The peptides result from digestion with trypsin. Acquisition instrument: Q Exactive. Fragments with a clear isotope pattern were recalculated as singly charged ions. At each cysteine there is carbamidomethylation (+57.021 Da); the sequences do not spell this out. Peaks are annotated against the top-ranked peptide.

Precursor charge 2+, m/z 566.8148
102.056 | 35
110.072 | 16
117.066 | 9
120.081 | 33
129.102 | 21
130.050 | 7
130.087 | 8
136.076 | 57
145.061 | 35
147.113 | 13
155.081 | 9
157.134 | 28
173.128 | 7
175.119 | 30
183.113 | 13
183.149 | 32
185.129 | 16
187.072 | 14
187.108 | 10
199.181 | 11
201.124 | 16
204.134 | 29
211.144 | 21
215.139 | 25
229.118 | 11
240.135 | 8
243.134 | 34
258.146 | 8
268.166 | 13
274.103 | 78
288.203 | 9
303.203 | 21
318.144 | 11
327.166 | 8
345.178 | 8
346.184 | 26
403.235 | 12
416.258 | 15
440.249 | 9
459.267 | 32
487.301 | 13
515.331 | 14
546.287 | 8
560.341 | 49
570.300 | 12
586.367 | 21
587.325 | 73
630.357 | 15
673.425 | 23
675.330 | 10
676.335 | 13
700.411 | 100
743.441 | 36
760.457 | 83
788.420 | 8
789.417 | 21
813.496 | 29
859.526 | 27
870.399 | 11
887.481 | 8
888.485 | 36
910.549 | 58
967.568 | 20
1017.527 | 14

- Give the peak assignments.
  - imm E, 102.06
- a2, 117.07
- y1-H2O, 129.10
- y1-NH3, 130.09
- b2, 145.06
- y1, 147.11
- y2-NH3, 187.11
- y2, 204.13
- internal SLG-H2O, 240.14
- internal SLG, 258.15
- b3, 274.10
- y3, 303.20
- internal SLGS, 345.18
- y6, 560.34
- y7, 673.43
- y8, 760.46
- y9, 859.53

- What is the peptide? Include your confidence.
  SGEVSLGSLVGK (confidence 99%)

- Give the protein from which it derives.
  Tryparedoxin (O77404), residues 18 to 29.

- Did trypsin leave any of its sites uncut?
  None were missed.

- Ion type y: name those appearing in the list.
  y1, y2, y3, y6, y7, y8 and y9.